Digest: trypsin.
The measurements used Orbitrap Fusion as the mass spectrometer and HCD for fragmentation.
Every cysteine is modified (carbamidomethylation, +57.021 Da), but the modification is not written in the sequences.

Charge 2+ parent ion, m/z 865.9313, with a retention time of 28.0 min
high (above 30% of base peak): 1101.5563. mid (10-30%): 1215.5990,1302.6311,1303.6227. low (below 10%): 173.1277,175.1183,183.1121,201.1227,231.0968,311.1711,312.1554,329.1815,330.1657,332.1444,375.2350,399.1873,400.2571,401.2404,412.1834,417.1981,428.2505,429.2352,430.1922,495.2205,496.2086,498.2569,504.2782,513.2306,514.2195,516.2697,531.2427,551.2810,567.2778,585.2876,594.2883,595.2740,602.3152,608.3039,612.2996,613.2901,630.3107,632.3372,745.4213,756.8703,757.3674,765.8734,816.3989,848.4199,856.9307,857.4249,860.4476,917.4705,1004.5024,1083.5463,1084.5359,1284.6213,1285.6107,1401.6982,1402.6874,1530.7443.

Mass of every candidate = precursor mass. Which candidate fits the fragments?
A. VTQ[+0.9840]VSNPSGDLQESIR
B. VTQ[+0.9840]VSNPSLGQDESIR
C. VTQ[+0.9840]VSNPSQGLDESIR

A, namely VTQ[+0.9840]VSNPSGDLQESIR. Matched b and y ions per candidate: 22 for A, 19 for B and 19 for C.

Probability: 85%
Assignments:
y1	175.1183
y3	375.2350
y4	504.2782
y5	632.3372
y6	745.4213
y7	860.4476
y8	917.4705
y9	1004.5024
y10	1101.5563
y10(2+)	551.2810
y11	1215.5990
y11(2+)	608.3039
y12	1302.6311
y13	1401.6982
y14	1530.7443
y14(2+)	765.8734
y15(2+)	816.3989
b2	201.1227
b3	330.1657
b4	429.2352
b5	516.2697
b6	630.3107
y10-H2O	1083.5463
y10-NH3	1084.5359
y12-H2O	1284.6213
y12-NH3	1285.6107
y14-H2O(2+)	756.8703
y14-NH3(2+)	757.3674
b2-H2O	183.1121
b3-H2O	312.1554
b5-H2O	498.2569
b6-H2O	612.2996
b6-NH3	613.2901
a2	173.1277
a4	401.2404
a6	602.3152
precursor-H2O(2+)	856.9307
precursor-NH3(2+)	857.4249
int. TQ[+0.9840]	231.0968
int. TQ[+0.9840]VS	417.1981
int. Q[+0.9840]VSN	430.1922